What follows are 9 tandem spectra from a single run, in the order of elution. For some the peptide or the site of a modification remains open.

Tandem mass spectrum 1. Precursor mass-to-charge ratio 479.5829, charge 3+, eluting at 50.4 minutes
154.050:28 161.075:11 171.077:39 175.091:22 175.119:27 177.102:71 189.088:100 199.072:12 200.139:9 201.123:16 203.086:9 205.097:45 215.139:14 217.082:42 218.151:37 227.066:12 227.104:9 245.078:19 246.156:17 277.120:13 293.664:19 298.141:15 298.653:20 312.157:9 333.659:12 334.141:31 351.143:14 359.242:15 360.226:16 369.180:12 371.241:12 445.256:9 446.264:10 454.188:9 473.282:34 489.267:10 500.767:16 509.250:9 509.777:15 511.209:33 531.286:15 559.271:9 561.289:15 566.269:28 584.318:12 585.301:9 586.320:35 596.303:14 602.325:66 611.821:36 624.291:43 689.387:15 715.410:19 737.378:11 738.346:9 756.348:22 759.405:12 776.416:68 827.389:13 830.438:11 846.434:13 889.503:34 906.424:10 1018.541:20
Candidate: [+57.0215]-MQHGLINPEAAAK (outside chance, 35%); MQH[+57.0215]GLINPEAAAK (outside chance, 35%); none of these (outside chance, 30%)
Same sequence; the site is what is uncertain.
Matched peaks for the leading candidate:
- 161.08: a1
- 200.14: y2-H2O
- 201.12: y2-NH3
- 218.15: y2
- 293.66: y6^2
- 360.23: y4
- 454.19: b3
- 489.27: y5
- 511.21: b4
- 566.27: b10-NH3^2
- 586.32: y6
- 596.30: a5
- 624.29: b5
- 737.38: b6

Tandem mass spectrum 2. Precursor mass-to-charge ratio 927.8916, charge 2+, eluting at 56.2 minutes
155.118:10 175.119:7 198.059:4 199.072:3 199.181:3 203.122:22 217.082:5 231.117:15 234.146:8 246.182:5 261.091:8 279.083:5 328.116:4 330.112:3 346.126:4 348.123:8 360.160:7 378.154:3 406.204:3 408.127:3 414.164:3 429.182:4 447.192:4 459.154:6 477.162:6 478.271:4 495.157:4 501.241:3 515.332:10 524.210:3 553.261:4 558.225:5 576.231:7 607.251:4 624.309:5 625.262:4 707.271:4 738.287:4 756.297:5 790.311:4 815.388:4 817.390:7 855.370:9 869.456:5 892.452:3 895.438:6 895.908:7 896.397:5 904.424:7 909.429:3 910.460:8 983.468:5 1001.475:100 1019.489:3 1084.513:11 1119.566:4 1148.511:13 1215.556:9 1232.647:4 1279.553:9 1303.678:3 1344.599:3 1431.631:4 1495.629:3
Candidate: VMESEMM[+15.9949]PSGD[-18.0106]GQTMVK (favoured, 80%); none of these (outside chance, 20%)
Matched peaks:
- 199.07: internal-ES-H2O
- 203.12: a2
- 217.08: internal-ES
- 231.12: b2
- 246.18: y2
- 261.09: internal-ME
- 279.08: internal-MM[+15.9949]
- 328.12: internal-ESE-H2O
- 330.11: internal-MES-H2O
- 346.13: internal-ESE
- 348.12: internal-MES
- 360.16: b3
- 408.13: internal-EMM[+15.9949]
- 429.18: b4-H2O
- 447.19: b4
- 478.27: y4
- 495.16: internal-SEMM[+15.9949]
- 501.24: y10^2
- 524.21: internal-PSGD[-18.0106]GQ
- 558.23: b5-H2O
- 576.23: b5
- 707.27: b6
- 790.31: b7-CH4SO
- 817.39: y8
- 904.42: y9
- 983.47: y10-H2O
- 1001.48: y10
- 1084.51: y11-CH4SO
- 1148.51: y11
- 1215.56: y12-CH4SO
- 1279.55: y12
- 1344.60: y13-CH4SO
- 1431.63: y14-CH4SO
- 1495.63: y14

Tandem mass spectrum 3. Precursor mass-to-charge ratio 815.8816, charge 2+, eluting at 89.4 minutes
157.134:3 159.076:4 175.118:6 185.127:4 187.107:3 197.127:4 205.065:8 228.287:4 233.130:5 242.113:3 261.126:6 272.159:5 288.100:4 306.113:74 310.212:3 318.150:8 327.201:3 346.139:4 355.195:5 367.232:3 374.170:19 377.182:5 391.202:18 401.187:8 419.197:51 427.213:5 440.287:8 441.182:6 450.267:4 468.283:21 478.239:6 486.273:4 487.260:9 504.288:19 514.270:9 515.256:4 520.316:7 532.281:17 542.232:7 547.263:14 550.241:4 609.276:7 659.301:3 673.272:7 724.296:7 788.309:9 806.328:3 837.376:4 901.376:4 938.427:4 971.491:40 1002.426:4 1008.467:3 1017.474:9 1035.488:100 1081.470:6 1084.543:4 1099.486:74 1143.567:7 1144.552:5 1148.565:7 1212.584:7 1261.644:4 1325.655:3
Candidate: TGM[+15.9949]LLPTLDMTM[+31.9898]MK (uncertain, 50%); TGM[+15.9949]LLPTLDMTMM[+31.9898]K (uncertain, 40%)
Same sequence; the site is what is uncertain.
Matched peaks for the leading candidate:
- 159.08: b2
- 205.07: internal-GM[+15.9949]
- 242.11: b3-CH4SO
- 261.13: y2-NH3
- 288.10: b3-H2O
- 306.11: b3
- 318.15: internal-GM[+15.9949]L
- 355.20: b4-CH4SO
- 391.20: a4
- 401.19: b4-H2O
- 419.20: b4
- 441.18: y3
- 468.28: b5-CH4SO
- 504.29: a5
- 514.27: b5-H2O
- 532.28: b5
- 542.23: y4
- 550.24: y9^2
- 673.27: y5
- 788.31: y6
- 901.38: y7
- 1002.43: y8
- 1081.47: y9-H2O
- 1099.49: y9
- 1212.58: y10
- 1325.66: y11

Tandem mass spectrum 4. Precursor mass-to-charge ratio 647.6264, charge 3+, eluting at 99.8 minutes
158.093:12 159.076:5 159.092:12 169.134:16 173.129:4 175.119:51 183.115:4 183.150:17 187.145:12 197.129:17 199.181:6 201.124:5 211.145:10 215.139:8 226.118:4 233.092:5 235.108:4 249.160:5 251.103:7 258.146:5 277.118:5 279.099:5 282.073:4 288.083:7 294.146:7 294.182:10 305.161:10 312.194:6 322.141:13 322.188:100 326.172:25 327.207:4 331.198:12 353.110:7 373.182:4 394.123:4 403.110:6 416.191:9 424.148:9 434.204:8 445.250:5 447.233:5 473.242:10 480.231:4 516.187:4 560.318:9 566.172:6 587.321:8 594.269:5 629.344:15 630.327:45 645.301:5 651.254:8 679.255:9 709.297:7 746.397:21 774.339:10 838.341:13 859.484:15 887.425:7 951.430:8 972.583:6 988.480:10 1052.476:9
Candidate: YDDN[+0.9840]GIPLTLEDNWM[+15.9949]K (probable, 85%); none of these (outside chance, 15%)
Molecular formula: C85H125N19O31S
Share of listed intensity explained: 19%
Stretches of unproven order: Y1-D2, N4-G5, P7-L8, M15-K16
Matched peaks:
- 159.09: Imm-W
- 251.10: a2
- 277.12: y2-NH3
- 279.10: b2
- 294.15: y2
- 394.12: b3
- 480.23: y3
- 566.17: b5
- 594.27: y4
- 645.30: y5-CH4SO
- 679.26: b6
- 709.30: y5
- 774.34: y6-CH4SO
- 838.34: y6
- 887.43: y7-CH4SO
- 951.43: y7
- 988.48: y8-CH4SO
- 1052.48: y8

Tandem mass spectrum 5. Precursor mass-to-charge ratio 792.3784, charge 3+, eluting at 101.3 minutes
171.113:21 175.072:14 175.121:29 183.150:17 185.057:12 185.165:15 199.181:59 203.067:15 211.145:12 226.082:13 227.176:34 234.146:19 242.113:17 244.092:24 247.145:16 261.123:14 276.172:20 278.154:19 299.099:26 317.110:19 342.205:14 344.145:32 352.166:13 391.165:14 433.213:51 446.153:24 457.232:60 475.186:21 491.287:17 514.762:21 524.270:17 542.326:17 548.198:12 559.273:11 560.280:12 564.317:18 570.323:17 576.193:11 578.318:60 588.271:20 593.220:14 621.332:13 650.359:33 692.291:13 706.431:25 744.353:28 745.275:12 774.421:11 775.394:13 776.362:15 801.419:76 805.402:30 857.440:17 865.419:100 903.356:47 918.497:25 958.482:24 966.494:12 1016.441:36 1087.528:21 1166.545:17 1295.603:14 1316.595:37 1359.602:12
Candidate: N[+0.9840]SNEFVIFKEDSVPM[+15.9949]TEIMK (favoured, 65%); NSN[+0.9840]EFVIFKEDSVPM[+15.9949]TEIMK (outside chance, 30%)
Same sequence; the site is what is uncertain.
Matched peaks for the leading candidate:
- 175.07: a2
- 185.06: b2-H2O
- 203.07: b2
- 278.15: y2
- 299.10: b3-H2O
- 317.11: b3
- 391.17: internal-NEF
- 433.21: y7^2
- 446.15: b4
- 475.19: internal-PM[+15.9949]TE
- 576.19: b5-NH3
- 588.27: internal-PM[+15.9949]TEI
- 593.22: b5
- 621.33: y5
- 692.29: b6
- 801.42: y7-CH4SO
- 865.42: y7
- 1166.55: y10

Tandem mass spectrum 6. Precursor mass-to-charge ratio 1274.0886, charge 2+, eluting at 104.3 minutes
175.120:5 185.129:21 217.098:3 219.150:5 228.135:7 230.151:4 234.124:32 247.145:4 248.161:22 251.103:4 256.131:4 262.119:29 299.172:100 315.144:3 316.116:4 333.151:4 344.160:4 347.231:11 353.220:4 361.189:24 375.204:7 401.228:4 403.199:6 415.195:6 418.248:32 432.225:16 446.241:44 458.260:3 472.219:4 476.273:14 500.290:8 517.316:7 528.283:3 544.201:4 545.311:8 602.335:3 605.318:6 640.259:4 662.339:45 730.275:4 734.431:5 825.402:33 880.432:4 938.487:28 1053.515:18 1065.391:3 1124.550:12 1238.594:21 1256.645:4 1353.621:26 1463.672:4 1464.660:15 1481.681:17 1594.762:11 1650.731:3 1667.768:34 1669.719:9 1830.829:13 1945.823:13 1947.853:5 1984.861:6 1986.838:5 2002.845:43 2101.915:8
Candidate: AINFVGN[+0.9840]YWQDNADLYGEEVTK (secure, 99%)
Molecular formula: C115H163N27O39
Share of listed intensity explained: 78%
Stretches of unproven order: A1-I2, T21-K22
Matched peaks:
- 185.13: b2
- 219.15: internal-FV-CO
- 228.14: internal-IN
- 230.15: y2-H2O
- 234.12: internal-NF-CO
- 247.15: internal-FV
- 248.16: y2
- 262.12: internal-NF
- 299.17: b3
- 315.14: internal-WQ
- 316.12: internal-GEE
- 347.23: y3
- 361.19: internal-NFV
- 375.20: internal-INF
- 418.25: a4
- 446.24: b4
- 458.26: y4-H2O
- 476.27: y4
- 517.32: a5
- 528.28: b5-NH3
- 545.31: b5
- 602.34: b6
- 605.32: y5
- 662.34: y6
- 825.40: y7
- 938.49: y8
- 1053.52: y9
- 1124.55: y10
- 1238.59: y11
- 1353.62: y12
- 1463.67: y13-H2O
- 1464.66: y13-NH3
- 1481.68: y13
- 1650.73: y14-NH3
- 1667.77: y14
- 1830.83: y15
- 1984.86: y17-H2O

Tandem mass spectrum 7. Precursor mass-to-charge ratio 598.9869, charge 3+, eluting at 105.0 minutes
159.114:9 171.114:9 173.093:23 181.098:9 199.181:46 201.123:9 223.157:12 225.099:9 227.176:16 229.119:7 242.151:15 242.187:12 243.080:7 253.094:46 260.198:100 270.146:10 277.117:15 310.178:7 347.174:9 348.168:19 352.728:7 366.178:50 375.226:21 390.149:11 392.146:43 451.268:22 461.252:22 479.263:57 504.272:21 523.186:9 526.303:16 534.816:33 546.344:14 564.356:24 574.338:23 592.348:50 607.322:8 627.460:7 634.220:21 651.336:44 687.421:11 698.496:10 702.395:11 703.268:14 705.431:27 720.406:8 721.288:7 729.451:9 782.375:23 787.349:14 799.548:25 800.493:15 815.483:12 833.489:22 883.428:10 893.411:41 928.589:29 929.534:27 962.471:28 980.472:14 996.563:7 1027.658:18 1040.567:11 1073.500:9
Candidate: LLDHILQPT[-18.0106]MFEDIK (uncertain, 45%); none of these (uncertain, 55%)
Matched peaks:
- 181.10: internal-PT[-18.0106]
- 199.18: a2
- 201.12: internal-LD-CO
- 225.10: internal-DH-CO
- 227.18: b2
- 229.12: internal-LD
- 242.15: internal-LQ
- 242.19: y2-H2O
- 253.09: internal-DH
- 260.20: y2
- 277.12: internal-FE
- 366.18: internal-LDH
- 375.23: y3
- 392.15: internal-FED
- 451.27: a4
- 461.25: b4-H2O
- 479.26: b4
- 504.27: y4
- 523.19: internal-MFED
- 564.36: a5
- 574.34: b5-H2O
- 592.35: b5
- 651.34: y5
- 687.42: b6-H2O
- 705.43: b6
- 782.38: y6
- 815.48: b7-H2O
- 833.49: b7
- 962.47: y8
- 996.56: b9-NH3
- 1073.50: y9-NH3

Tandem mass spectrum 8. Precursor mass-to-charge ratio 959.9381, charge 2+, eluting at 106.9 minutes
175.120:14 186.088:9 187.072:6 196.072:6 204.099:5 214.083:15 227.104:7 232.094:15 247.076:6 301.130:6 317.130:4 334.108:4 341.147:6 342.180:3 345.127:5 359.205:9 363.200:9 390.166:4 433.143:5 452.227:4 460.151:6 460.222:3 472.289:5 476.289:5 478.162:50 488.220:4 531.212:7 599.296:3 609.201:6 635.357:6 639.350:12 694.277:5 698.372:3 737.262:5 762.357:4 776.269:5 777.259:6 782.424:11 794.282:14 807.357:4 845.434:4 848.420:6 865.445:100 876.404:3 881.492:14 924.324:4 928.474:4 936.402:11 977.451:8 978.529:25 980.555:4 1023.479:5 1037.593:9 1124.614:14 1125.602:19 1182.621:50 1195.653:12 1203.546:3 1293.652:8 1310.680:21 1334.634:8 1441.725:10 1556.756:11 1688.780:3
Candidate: [+57.0215]-SSMDMQGFIPEYLSTR (favoured, 70%); none of these (outside chance, 30%)
Matched peaks:
- 175.12: y1
- 186.09: internal-QG
- 204.10: a2
- 214.08: b2-H2O
- 227.10: internal-PE
- 232.09: b2
- 247.08: internal-MD
- 317.13: internal-MQG
- 334.11: internal-SMD
- 345.13: b3-H2O
- 363.20: y3
- 390.17: internal-PEY
- 460.15: b4-H2O
- 476.29: y4
- 478.16: b4
- 609.20: b5
- 639.35: y5
- 737.26: b6
- 776.27: b7-H2O
- 777.26: b7-NH3
- 794.28: b7
- 848.42: y7-NH3
- 865.45: y7
- 924.32: b8-NH3
- 978.53: y8
- 1125.60: y9
- 1182.62: y10
- 1293.65: y11-NH3
- 1310.68: y11
- 1441.73: y12
- 1556.76: y13

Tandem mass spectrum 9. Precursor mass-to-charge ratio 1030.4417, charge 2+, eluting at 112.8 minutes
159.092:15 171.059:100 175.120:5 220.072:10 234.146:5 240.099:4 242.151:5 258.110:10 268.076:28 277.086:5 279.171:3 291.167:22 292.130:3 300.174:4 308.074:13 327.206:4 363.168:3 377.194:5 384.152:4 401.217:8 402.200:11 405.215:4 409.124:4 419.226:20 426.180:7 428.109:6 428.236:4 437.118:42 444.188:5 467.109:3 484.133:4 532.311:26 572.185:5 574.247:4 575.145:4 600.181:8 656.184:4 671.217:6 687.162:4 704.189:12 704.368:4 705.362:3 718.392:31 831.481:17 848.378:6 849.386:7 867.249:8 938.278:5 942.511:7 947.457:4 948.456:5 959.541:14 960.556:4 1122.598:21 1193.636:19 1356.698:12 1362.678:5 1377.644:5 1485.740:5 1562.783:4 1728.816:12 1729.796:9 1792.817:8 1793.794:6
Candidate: no reliable match

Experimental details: The sample comes from Bombyx mori. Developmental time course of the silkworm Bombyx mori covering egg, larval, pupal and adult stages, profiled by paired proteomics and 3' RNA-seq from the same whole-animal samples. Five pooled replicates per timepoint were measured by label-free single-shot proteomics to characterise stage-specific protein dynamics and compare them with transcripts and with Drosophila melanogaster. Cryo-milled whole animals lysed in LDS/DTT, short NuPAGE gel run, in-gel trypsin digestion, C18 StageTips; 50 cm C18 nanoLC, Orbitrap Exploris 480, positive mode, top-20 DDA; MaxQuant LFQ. Sample conditions: material: whole animal; time: pupa, day 3 post-pupation; stage: pupa. Digested with trypsin. For these measurements the instrument was Orbitrap Exploris 480 and fragmentation was done by HCD.